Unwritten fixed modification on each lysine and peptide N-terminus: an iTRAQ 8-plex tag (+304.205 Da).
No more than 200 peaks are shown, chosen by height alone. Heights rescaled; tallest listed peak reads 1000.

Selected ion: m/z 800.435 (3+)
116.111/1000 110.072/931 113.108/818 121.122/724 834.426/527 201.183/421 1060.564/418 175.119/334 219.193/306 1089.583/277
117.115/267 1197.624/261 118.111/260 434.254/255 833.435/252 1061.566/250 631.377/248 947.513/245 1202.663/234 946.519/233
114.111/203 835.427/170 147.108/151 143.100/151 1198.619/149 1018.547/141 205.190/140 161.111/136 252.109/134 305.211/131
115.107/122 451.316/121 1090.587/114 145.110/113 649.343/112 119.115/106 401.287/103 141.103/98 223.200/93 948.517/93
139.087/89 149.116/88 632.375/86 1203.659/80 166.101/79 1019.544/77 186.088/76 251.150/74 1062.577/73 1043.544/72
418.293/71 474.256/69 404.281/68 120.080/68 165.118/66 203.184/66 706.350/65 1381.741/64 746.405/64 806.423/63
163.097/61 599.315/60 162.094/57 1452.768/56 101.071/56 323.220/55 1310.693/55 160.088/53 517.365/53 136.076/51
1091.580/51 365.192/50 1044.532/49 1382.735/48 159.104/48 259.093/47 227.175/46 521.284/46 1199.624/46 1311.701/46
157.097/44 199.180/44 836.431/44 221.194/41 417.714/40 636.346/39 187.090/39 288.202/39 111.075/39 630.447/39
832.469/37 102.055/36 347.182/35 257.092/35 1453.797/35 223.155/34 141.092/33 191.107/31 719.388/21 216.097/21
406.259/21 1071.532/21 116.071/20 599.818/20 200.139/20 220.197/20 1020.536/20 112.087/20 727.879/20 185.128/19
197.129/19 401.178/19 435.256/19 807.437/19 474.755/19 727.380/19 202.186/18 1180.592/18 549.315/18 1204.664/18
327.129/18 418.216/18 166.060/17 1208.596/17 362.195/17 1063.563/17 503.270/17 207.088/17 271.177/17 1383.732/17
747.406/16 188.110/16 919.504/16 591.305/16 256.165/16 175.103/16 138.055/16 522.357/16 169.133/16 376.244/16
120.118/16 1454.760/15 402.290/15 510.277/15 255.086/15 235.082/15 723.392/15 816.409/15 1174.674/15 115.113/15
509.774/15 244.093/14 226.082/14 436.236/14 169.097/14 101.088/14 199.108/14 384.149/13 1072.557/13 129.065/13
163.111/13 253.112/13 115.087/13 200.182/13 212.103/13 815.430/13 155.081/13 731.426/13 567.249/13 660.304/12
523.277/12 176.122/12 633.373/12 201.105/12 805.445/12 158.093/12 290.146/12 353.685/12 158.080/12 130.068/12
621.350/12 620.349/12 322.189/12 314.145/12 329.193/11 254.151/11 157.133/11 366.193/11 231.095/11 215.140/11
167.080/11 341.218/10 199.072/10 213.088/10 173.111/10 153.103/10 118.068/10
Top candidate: ESQGQIAALHNLSDTELIR
Confidence: firm, 99%
Calculated mass: 2398.2759 Da; Bonds covered: 16 of 18; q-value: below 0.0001; Neutral mass: 2398.283 Da
Fragment ions: 175.119: y1, 288.202: y2, 401.287: y3, 631.377: y5, 746.405: y6, 833.435: y7, 946.519: y8, 1060.564: y9, 1197.624: y10, 599.315: y10++, 1310.693: y11, 1381.741: y12, 1452.768: y13, 434.254: b1, 521.284: b2, 649.343: b3, 834.426: b5, 947.513: b6, 1018.547: b7, 1089.583: b8, 1202.663: b9, 727.380: b11++, 158.093: y1-NH3, 271.177: y2-NH3, 365.192: y6-NH3++, 815.430: y7-H2O, 1043.544: y9-NH3, 1180.592: y10-NH3, 816.409: b5-H2O, 1072.557: b8-NH3, 406.259: a1, 621.350: a3, 1174.674: a9, 157.133: int(IA-CO), 185.128: int(IA), 186.088: int(QG), 199.180: int(LI-CO), 216.097: int(SQ), 223.155: int(LH-CO), 227.175: int(LI), 251.150: int(LH), 252.109: int(HN), 256.165: int(IAA), 314.145: int(QGQ), 322.189: int(ALH), 401.178: int(SQGQ), 101.071: imm. Q, 102.055: imm. E, 110.072: imm. H, 112.087: imm. R-NH3, 305.211: tag ion, 113.108: tag reporter, 114.111: tag reporter, 115.107: tag reporter, 115.113: tag reporter, 116.111: tag reporter, 117.115: tag reporter, 118.111: tag reporter, 119.115: tag reporter, 120.118: tag reporter, 121.122: tag reporter, 111.075: imm. H isotope, 176.122: y1 isotope, 200.182: int(LI-CO) isotope, 253.112: int(HN) isotope, 402.290: y3 isotope, 435.256: b1 isotope, 599.818: y10++ isotope, 632.375: y5 isotope, 633.373: y5 2nd isotope, 727.879: b11++ isotope, 747.406: y6 isotope, 835.427: b5 isotope, 836.431: b5 2nd isotope, 948.517: b6 isotope, 1019.544: b7 isotope, 1061.566: y9 isotope, 1062.577: y9 2nd isotope, 1090.587: b8 isotope, 1198.619: y10 isotope, 1199.624: y10 2nd isotope, 1203.659: b9 isotope, 1204.664: b9 2nd isotope, 1311.701: y11 isotope, 1382.735: y12 isotope, 1383.732: y12 2nd isotope

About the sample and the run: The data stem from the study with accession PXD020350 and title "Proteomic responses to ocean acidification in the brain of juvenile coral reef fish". This sample is of Acanthochromis polyacanthus origin. Recorded for this sample: material: whole brain; time: juvenile, 5 weeks old; extract: protein, tryptic peptides, SCX fractionated; mixed channels: control and elevated CO2 (short-term, long-term, inter-generational) for sensitive and tolerant parental phenotypes. Enzymatic digestion was performed using trypsin. Analysis was carried out on Q Exactive HF.